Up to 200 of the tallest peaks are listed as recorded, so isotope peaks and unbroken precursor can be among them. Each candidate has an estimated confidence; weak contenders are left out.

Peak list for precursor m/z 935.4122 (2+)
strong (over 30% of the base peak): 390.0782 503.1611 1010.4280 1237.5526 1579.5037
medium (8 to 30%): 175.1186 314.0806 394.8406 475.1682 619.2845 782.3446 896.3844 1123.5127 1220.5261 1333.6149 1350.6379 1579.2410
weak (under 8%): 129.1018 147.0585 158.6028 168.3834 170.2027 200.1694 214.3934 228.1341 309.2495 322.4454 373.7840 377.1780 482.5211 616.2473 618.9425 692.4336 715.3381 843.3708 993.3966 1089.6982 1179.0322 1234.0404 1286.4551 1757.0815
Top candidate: C(+57.02)DMLLNLNNYNQSDR 99%
Formula: C75H120N24O28S2; Theoretical neutral mass: 1868.8145 Da; Precursor mass error: -2.5 ppm; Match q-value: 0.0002; Precursor neutral mass: 1868.810 Da; Residues the ladder does not order: C1-L4, N11-Q12, S13-D14
Assigned peaks: 175.1186 [y1]; 228.1341 [LN internal]; 377.1780 [y3]; 619.2845 [y5]; 782.3446 [y6]; 843.3708 [b7-NH3]; 896.3844 [y7]; 993.3966 [y8-NH3]; 1010.4280 [y8]; 1123.5127 [y9]; 1220.5261 [y10-NH3]; 1237.5526 [y10]; 1333.6149 [y11-NH3]; 1350.6379 [y11]

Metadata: The sample was obtained from Schistosoma mansoni. Sample conditions: material: esophageal fragment of adult worm; time: adult, 45 days after mouse infection. Proteolytic enzyme: trypsin. Acquired on Q Exactive HF.